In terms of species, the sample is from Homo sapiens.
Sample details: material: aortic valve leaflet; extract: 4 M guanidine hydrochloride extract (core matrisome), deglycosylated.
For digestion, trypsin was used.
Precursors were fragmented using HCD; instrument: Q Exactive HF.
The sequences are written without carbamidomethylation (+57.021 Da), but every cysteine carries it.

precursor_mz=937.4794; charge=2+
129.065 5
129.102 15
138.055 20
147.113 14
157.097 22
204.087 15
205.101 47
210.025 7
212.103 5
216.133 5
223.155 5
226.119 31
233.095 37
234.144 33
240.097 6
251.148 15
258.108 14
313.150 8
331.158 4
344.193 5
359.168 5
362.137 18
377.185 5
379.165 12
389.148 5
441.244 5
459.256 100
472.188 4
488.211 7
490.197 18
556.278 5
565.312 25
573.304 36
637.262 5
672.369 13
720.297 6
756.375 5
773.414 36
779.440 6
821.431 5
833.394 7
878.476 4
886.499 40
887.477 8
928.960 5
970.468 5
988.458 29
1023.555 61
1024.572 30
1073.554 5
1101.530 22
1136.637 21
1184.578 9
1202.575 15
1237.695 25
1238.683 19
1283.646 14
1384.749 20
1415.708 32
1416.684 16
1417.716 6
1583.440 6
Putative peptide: TMEQFTIHLTVNPQSK
Match confidence: 99%
Modified residues: none
Formula: C82H132N22O26S
Precursor error: +2.1 ppm
Explained intensity: 78%
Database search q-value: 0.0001
Protein: Inter-alpha-trypsin inhibitor heavy chain H1 (ITIH1, P19827)
Residues whose order the peaks leave open: T1-M2, P13-Q14
Identified fragments:
* 147.113 = y1+
* 234.144 = y2+
* 459.256 = y4+
* 573.304 = y5+
* 672.369 = y6+
* 773.414 = y7+
* 886.499 = y8+
* 1023.555 = y9+
* 1136.637 = y10+
* 1237.695 = y11+
* 1384.749 = y12+
* 821.431 = y14++
* 233.095 = b2+
* 362.137 = b3+
* 490.197 = b4+
* 637.262 = b5+
* 988.458 = b8+
* 1101.530 = b9+
* 1202.575 = b10+
* 1415.708 = b12+
* 129.102 = y1-H2O+
* 216.133 = y2-H2O+
* 344.193 = y3-H2O+
* 441.244 = y4-H2O+
* 556.278 = y5-NH3+
* 756.375 = y7-NH3+
* 472.188 = b4-H2O+
* 720.297 = b6-H2O+
* 833.394 = b7-H2O+
* 1184.578 = b10-H2O+
* 1283.646 = b11-H2O+
* 205.101 = a2+
* 928.960 = precursor-NH3++
* 212.103 = int(NP)
* 223.155 = int(IH-CO)
* 226.119 = int(PQ)
* 240.097 = int(EQ-H2O)
* 251.148 = int(IH)
* 258.108 = int(EQ)
* 313.150 = int(PQS)
* 389.148 = int(MEQ)